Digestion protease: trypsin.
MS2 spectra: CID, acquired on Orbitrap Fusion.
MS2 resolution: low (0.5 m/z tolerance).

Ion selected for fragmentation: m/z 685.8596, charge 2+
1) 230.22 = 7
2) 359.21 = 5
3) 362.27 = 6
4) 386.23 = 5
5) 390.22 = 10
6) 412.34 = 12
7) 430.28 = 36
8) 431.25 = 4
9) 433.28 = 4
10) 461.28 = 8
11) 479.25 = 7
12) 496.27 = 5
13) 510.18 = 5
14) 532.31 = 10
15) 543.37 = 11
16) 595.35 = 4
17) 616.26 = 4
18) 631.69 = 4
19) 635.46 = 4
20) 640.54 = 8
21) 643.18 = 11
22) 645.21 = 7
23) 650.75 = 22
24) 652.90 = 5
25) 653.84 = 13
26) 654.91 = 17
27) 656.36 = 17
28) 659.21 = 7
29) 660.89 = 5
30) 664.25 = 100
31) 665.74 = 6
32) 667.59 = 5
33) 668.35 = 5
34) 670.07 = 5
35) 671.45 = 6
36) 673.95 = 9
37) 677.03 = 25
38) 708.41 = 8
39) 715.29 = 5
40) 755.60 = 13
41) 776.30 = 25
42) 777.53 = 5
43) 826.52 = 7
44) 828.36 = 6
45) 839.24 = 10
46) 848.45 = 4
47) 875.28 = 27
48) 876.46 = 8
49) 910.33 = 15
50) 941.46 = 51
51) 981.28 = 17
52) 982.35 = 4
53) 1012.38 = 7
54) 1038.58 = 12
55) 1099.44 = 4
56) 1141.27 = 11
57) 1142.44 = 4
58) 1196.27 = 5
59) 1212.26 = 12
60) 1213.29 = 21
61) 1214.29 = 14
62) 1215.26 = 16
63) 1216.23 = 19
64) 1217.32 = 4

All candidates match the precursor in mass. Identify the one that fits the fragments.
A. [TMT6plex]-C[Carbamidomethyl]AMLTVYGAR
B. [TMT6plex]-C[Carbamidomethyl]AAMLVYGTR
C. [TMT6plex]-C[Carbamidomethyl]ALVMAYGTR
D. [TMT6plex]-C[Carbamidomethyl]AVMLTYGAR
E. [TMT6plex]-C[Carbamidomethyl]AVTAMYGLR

Option B: [TMT6plex]-C[Carbamidomethyl]AAMLVYGTR.

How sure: high, 99%
Matched peaks: b6+ at 875.28 | b5+ at 776.30 | precursor-H2O++ at 677.03 | y9+ at 981.28 | y8+ at 910.33 | b7+ at 1038.58 | b1+ at 390.22 | b3+ at 532.31 | y7+ at 839.24 | b2+ at 461.28 | b6+ iso1 at 876.46 | y6+ at 708.41 | b4-H2O+ at 645.21 | y4-NH3+ at 479.25 | a1+ at 362.27 | y4+ at 496.27 | y9+ iso1 at 982.35 | a2+ at 433.28 | y5+ at 595.35